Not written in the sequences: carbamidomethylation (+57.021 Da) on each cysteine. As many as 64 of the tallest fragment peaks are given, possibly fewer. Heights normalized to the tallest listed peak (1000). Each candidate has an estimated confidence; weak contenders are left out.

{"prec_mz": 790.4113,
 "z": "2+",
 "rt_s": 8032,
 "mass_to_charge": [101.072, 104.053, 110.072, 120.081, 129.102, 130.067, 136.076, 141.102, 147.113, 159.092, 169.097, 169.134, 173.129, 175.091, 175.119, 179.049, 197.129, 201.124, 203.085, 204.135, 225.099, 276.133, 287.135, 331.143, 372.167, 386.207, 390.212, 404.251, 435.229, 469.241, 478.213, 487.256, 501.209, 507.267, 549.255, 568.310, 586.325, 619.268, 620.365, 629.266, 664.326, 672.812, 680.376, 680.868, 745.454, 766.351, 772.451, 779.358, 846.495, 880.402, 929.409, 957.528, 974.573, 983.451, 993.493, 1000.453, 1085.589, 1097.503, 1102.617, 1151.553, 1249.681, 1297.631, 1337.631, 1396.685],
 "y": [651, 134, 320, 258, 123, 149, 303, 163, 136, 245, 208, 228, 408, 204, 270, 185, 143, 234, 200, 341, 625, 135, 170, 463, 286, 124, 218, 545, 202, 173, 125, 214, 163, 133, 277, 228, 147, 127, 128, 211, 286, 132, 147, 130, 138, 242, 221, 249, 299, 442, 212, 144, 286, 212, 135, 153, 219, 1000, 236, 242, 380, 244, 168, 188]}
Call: MAQFQQTDLISLGK, 0.99
Modified residues: none | Molecular formula: C69H114N18O22S | Monoisotopic mass: 1578.8076 Da | Explained intensity: 29% | Bonds covered: 8 of 13 | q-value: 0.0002 | Precursor neutral mass: 1578.808 Da | Order not shown by the fragments: M1-A2, D8-I10, S11-L12
Peak assignments: 101.072 [imm. Q], 104.053 [imm. M], 120.081 [imm. F], 129.102 [y1-H2O], 147.113 [y1], 175.091 [a2], 203.085 [b2], 204.135 [y2], 331.143 [b3], 404.251 [y4], 478.213 [b4], 745.454 [y7], 846.495 [y8], 957.528 [y9-NH3], 1085.589 [y10-NH3], 1102.617 [y10], 1249.681 [y11]

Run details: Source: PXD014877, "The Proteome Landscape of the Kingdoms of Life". The sample: organism: Gallus gallus; fraction: high-pH fraction 7. Protease used: trypsin. The peptide ions were fragmented by HCD; the mass spectrometer was Q Exactive.